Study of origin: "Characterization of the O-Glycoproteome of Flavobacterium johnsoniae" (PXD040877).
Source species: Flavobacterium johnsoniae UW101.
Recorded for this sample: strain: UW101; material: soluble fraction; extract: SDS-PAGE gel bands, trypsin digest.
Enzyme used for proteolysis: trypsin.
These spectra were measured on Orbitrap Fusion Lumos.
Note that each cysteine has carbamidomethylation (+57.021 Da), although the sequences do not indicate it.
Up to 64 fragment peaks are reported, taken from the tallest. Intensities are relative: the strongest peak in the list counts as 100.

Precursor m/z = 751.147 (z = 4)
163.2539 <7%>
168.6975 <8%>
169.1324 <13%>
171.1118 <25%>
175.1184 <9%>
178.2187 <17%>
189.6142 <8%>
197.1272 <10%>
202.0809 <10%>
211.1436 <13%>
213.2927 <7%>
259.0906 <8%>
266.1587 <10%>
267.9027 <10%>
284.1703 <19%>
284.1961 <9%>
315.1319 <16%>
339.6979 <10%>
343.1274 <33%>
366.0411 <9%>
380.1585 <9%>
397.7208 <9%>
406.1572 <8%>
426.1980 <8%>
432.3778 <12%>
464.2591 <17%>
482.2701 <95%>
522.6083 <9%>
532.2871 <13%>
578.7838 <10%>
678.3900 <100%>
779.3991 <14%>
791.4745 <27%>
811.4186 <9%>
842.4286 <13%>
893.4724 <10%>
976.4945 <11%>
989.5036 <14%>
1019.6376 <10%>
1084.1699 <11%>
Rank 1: IGLETSNITFKTVSNSFEEILPVPTHK (60%)
Interpreted peaks: 678.3900 (y6), 482.2701 (y4), 791.4745 (y7), 171.1118 (b2), 284.1703 (y2), 464.2591 (y4-H2O), 532.2871 (internal PVPTH), 169.1324 (internal PV-CO), 211.1436 (internal LP), 266.1587 (y2-H2O), 197.1272 (internal PV), 339.6979 (y6 2+), 202.0809 (internal SN), 811.4186 (b8-NH3), 284.1961 (b3), 406.1572 (internal FEE), 259.0906 (internal EE)